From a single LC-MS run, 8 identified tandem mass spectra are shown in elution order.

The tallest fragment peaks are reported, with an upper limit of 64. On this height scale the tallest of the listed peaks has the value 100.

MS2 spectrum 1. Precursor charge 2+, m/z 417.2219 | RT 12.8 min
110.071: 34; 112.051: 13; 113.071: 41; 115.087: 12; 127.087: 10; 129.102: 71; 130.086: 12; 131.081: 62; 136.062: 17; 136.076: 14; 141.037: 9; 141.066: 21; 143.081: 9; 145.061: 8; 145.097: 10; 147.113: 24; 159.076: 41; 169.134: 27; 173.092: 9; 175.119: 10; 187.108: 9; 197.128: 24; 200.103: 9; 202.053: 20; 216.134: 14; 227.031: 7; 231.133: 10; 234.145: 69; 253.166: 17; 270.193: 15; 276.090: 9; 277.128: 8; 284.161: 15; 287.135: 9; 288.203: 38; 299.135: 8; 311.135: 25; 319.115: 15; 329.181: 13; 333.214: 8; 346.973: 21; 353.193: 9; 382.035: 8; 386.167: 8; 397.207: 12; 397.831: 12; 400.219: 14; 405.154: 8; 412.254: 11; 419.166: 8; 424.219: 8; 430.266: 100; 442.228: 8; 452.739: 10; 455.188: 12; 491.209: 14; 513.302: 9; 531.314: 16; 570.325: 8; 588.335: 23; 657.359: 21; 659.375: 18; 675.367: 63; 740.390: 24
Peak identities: 129.102 y1-H2O, 130.086 y1-NH3, 131.081 a2, 141.066 b2-H2O, 145.061 int. SG, 147.113 y1, 159.076 b2, 169.134 int. PV-CO, 187.108 int. VS, 197.128 int. PV, 216.134 y2-H2O, 234.145 y2, 284.161 int. PVS, 329.181 y7-H2O 2+, 333.214 y3, 386.167 b5-H2O, 412.254 y4-H2O, 430.266 y4, 513.302 y5-H2O, 531.314 y5, 570.325 y6-H2O, 588.335 y6, 657.359 y7-H2O, 675.367 y7
What it could be: {"GTSGTPVSK": "very high, 99%"}
Modifications: none
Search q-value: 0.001
Taxon: Homo sapiens

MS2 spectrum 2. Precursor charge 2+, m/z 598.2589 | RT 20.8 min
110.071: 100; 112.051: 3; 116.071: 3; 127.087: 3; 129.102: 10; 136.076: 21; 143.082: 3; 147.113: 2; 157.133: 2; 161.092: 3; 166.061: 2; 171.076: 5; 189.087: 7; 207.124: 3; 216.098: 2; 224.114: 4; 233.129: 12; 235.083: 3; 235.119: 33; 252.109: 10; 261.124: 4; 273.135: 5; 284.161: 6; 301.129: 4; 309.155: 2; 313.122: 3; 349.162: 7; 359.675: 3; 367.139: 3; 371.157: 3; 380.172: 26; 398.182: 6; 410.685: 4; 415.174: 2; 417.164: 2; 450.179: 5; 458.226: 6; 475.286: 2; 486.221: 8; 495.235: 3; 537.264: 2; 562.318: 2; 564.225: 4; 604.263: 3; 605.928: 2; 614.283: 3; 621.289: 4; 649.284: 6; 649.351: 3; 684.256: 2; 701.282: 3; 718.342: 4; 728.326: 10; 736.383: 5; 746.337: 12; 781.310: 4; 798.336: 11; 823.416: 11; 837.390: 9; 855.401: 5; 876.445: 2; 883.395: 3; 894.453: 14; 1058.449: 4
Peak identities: 110.071 immonium H, 136.076 immonium Y, 207.124 a2, 224.114 int. HN-CO, 233.129 int. PY-CO, 235.119 b2, 252.109 int. HN, 261.124 int. PY, 273.135 int. HY-CO, 301.129 int. HY, 313.122 y2, 349.162 int. PHN, 380.172 b3-H2O, 398.182 b3, 415.174 int. NHY, 450.179 y3, 486.221 int. PHNH, 495.235 b4, 564.225 y4, 614.283 b5-H2O, 649.284 int. PHNHY, 684.256 y5-NH3, 701.282 y5, 718.342 a6, 728.326 b6-H2O, 746.337 b6, 781.310 y6-NH3, 798.336 y6, 855.401 a7, 883.395 b7, 1058.449 y8
What it could be: {"HPYPHNHYM": "very high, 99%"}
Modifications: none
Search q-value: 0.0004
Taxon: Homo sapiens
Further peaks fit a co-eluting peptide: STIASSSSSQLK/2 at m/z 598.31, with 147.113 y1, 189.087 b2, 475.286 y4, 562.318 y5, 649.351 y6, 736.383 y7, 823.416 y8, 894.453 y9

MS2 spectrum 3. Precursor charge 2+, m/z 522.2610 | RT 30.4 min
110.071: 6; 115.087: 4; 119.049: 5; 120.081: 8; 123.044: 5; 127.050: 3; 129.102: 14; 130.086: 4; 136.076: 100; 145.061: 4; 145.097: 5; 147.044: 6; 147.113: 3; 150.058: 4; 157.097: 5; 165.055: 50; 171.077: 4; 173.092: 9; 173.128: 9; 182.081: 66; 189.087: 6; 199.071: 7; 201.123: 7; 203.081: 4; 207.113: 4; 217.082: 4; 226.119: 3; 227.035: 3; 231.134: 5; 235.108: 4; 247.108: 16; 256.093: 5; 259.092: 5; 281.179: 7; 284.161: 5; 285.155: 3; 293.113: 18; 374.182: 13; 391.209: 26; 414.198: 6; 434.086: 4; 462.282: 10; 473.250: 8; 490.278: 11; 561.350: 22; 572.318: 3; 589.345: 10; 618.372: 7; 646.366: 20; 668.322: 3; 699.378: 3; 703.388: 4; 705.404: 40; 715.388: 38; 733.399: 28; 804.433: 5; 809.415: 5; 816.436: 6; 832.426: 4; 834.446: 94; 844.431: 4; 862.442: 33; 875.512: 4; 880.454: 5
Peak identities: 127.050 int. GS-H2O, 129.102 int. VG-CO, 136.076 immonium Y, 145.061 int. GS, 157.097 int. VG, 182.081 y1, 189.087 int. SE-CO, 199.071 int. SE-H2O, 207.113 a2, 217.082 int. SE, 235.108 b2, 293.113 y2-H2O, 374.182 b3-NH3, 391.209 b3, 462.282 a4, 473.250 b4-NH3, 490.278 b4, 561.350 a5, 572.318 b5-NH3, 589.345 b5, 618.372 a6, 646.366 b6, 705.404 a7, 715.388 b7-H2O, 733.399 b7, 809.415 y7, 834.446 a8, 844.431 b8-H2O, 862.442 b8, 880.454 y8
What it could be: {"YARVVGSEY": "very high, 99%"}
Modifications: none
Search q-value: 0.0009
Taxon: Homo sapiens

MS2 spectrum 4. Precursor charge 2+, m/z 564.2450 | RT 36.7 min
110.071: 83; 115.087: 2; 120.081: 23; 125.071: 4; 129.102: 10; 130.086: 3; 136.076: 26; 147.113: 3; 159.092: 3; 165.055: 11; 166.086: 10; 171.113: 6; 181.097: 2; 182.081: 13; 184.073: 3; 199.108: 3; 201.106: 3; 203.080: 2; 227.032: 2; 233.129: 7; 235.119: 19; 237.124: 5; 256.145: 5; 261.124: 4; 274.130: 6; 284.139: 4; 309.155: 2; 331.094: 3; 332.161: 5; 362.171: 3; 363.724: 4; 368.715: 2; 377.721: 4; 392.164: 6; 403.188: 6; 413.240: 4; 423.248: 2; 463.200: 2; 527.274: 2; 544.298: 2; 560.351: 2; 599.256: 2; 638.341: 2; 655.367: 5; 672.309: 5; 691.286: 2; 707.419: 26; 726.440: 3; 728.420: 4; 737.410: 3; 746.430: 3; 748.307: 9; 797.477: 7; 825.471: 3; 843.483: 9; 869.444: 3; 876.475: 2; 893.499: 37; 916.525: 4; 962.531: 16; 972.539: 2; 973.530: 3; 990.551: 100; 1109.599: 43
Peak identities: 136.076 immonium Y, 182.081 y1, 201.106 a2, 362.171 y3-H2O, 392.164 b3, 463.200 b4, 691.286 b8, 748.307 b9
What it could be: {"MPYAGGGGGPTY": "high, 90%"}
Modifications: none
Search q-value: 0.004
Taxon: Homo sapiens
Further peaks fit a co-eluting peptide: HPWSRKVAF/2 at m/z 564.31, with 166.086 y1, 235.119 b2, 237.124 y2, 707.419 y6, 893.499 y7, 962.531 b8, 990.551 y8

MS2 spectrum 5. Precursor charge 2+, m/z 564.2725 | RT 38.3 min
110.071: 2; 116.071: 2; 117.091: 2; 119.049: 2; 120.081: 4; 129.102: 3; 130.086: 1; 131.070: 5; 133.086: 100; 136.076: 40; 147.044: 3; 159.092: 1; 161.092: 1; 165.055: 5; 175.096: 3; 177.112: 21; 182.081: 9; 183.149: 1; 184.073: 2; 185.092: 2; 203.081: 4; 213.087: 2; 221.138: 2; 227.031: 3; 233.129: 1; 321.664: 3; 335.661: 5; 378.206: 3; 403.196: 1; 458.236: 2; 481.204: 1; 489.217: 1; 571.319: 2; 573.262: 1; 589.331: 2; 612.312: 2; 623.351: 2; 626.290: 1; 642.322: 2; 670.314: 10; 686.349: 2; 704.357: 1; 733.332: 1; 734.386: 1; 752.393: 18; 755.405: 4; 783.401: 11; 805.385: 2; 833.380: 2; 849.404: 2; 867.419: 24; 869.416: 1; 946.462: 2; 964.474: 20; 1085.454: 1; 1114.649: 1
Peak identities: 136.076 immonium Y, 182.081 y1, 233.129 a2, 458.236 int. ERTA, 623.351 y5, 670.314 int. PDERTA, 734.386 y6-H2O, 752.393 y6, 805.385 a7, 833.380 b7, 849.404 y7-H2O, 867.419 y7, 946.462 b8, 964.474 y8
What it could be: {"YPDERTALY": "very high, 99%"}
Modifications: none
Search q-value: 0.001
Taxon: Homo sapiens

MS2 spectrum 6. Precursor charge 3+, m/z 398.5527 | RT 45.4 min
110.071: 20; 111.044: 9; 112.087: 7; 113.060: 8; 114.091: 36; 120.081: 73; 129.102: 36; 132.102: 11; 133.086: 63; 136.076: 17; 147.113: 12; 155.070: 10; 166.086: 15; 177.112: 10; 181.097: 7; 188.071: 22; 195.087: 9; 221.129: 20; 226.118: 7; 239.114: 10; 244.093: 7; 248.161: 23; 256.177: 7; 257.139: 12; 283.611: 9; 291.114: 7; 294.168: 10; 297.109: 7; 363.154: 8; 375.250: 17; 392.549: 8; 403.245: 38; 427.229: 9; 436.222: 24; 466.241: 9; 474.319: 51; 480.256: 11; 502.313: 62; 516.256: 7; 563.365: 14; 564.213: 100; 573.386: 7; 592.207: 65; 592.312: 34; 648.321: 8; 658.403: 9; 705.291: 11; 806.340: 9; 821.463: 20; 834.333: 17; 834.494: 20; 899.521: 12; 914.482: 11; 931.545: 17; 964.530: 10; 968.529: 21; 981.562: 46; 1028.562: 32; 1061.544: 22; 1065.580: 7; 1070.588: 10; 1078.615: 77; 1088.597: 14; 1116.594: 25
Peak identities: 112.087 immonium R-NH3, 120.081 immonium F, 166.086 y1, 226.118 b2, 392.549 precursor-H2O 3+, 821.463 y6, 899.521 b7, 968.529 y7, 1028.562 b8, 1065.580 y8
What it could be: {"QPFLRTREF": "high, 90%"}
Modifications: none
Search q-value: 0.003
Taxon: Homo sapiens
Further peaks fit a co-eluting peptide: RVFVVGVGMTK/3 at m/z 398.23, with 147.113 y1, 248.161 y2, 256.177 b2, 403.245 b3, 436.222 y4, 502.313 b4, 592.312 y6, 658.403 b6

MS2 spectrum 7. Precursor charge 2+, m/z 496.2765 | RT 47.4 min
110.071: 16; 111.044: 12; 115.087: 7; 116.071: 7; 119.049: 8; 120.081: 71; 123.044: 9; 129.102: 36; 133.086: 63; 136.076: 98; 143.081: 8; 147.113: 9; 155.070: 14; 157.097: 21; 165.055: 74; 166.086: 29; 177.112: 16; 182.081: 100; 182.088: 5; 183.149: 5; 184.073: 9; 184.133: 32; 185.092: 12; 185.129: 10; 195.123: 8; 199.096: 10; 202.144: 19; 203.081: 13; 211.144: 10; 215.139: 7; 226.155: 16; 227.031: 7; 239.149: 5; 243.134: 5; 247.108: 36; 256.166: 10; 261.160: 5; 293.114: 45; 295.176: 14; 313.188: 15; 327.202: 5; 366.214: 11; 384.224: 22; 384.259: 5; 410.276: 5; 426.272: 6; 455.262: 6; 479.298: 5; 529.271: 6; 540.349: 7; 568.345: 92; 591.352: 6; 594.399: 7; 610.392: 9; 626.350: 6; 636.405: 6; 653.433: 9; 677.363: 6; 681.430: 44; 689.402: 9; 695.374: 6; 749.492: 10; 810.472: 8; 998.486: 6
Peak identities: 136.076 immonium Y, 157.097 a2, 182.081 y1, 185.092 b2, 185.129 int. AL, 215.139 int. LE-CO, 226.155 int. PK, 243.134 int. LE, 256.166 int. ALA, 293.114 y2-H2O, 295.176 b3-H2O, 313.188 b3, 366.214 b4-H2O, 384.224 b4, 384.259 int. KALA, 410.276 int. PKAL, 479.298 b5-H2O, 540.349 a6, 568.345 b6, 594.399 int. PKALAL, 653.433 a7, 681.430 b7, 810.472 b8
What it could be: {"SPKALALEY": "very high, 99%"}
Modifications: none
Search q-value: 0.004
Taxon: Homo sapiens

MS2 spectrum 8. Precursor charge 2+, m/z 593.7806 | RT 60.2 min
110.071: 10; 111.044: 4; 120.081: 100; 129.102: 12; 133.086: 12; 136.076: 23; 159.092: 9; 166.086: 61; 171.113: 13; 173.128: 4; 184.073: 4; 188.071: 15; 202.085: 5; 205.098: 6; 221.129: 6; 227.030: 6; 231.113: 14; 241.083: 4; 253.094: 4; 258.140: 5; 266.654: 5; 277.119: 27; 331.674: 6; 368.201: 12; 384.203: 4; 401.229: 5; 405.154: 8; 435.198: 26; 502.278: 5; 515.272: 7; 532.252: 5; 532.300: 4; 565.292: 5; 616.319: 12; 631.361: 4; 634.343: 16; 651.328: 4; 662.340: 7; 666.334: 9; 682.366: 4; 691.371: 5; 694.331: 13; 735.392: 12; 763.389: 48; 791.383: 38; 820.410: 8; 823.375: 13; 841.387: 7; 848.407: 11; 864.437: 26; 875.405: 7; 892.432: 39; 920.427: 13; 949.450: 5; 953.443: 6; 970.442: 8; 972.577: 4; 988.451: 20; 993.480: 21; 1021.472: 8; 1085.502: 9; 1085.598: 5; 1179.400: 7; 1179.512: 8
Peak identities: 120.081 immonium F, 166.086 y1, 171.113 a2, 277.119 y2-H2O, 401.229 int. PFR, 502.278 b4, 515.272 int. PFRN, 565.292 int. FRNF, 616.319 b5, 662.340 int. PFRNF, 735.392 a6, 763.389 b6, 791.383 int. PFRNFE, 823.375 y6-H2O, 841.387 y6, 864.437 a7, 875.405 b7-NH3, 892.432 b7, 970.442 y7-H2O, 988.451 y7, 993.480 a8, 1021.472 b8, 1085.502 y8
What it could be: {"TPFRNFEEF": "very high, 99%"}
Modifications: none
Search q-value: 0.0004
Taxon: Homo sapiens

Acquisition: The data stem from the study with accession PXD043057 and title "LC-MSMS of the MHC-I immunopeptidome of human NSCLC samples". The sample under study is from Homo sapiens. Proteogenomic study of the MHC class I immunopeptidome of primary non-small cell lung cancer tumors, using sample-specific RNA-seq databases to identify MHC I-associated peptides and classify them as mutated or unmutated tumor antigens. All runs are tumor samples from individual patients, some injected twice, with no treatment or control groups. The peptides were not produced by a protease digestion step. Spectra were acquired on orbitrap.